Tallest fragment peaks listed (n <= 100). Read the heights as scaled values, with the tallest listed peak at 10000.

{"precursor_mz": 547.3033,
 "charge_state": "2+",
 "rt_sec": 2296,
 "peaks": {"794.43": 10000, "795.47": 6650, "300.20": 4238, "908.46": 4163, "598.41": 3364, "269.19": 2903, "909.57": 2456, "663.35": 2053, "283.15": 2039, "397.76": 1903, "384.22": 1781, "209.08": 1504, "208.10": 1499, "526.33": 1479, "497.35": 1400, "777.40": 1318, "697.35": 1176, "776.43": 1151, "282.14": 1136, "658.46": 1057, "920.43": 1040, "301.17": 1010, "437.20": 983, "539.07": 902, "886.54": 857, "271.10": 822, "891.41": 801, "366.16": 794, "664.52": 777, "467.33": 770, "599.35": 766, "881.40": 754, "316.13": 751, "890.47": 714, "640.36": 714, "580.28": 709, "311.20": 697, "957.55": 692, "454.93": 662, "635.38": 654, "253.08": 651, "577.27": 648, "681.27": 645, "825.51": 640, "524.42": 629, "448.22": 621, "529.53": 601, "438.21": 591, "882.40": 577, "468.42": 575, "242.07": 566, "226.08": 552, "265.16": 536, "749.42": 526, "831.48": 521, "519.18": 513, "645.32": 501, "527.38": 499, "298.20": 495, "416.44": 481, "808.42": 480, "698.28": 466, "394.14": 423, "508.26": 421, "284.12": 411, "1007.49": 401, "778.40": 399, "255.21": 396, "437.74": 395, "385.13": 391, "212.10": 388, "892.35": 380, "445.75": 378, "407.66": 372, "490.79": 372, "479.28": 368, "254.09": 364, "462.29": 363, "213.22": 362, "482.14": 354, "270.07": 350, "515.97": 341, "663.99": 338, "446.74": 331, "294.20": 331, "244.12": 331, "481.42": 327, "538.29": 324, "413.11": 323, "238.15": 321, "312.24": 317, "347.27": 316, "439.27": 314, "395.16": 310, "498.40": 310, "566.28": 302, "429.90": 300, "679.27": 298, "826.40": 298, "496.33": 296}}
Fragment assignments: 269.19 is y2+ | 384.22 is y3+ | 497.35 is y4+ | 598.41 is y5+ | 697.35 is y6+ | 794.43 is y7+ | 397.76 is y7++ | 908.46 is y8+ | 300.20 is b3+ | 496.33 is b5+ | 825.51 is b8+ | 366.16 is y3-H2O+ | 776.43 is y7-H2O+ | 890.47 is y8-H2O+ | 891.41 is y8-NH3+ | 282.14 is b3-H2O+ | 283.15 is b3-NH3+ | 808.42 is b8-NH3+ | 385.13 is y3+ isotope | 498.40 is y4+ isotope | 599.35 is y5+ isotope | 698.28 is y6+ isotope | 795.47 is y7+ isotope | 826.40 is b8+ isotope | 892.35 is y8-NH3+ isotope | 909.57 is y8+ isotope
Best match: GKNPVTLDHL (confident, 99%)
Modifications: none
Elemental formula: C48H80N14O15
Precursor mass error: -0.6 ppm
Explained intensity: 53%
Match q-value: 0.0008
Cleavage: one end was not made by the enzyme
Order taken from the database: G1-K2, H9-L10

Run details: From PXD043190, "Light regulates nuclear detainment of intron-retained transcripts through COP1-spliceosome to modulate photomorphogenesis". Biological source: Arabidopsis thaliana. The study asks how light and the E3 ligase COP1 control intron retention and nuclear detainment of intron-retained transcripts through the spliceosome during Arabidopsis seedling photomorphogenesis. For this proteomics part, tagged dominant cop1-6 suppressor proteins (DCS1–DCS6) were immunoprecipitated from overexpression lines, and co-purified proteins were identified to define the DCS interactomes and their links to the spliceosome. Experimental condition: genotype: DCS6 overexpression (YFP tag); treatment: immunoprecipitation bait DCS6 (YFP tag). Peptides were generated by digestion with trypsin. Fragmentation by HCD; spectra measured on Orbitrap Fusion. Low-resolution MS/MS; allow 0.5 m/z on fragment masses.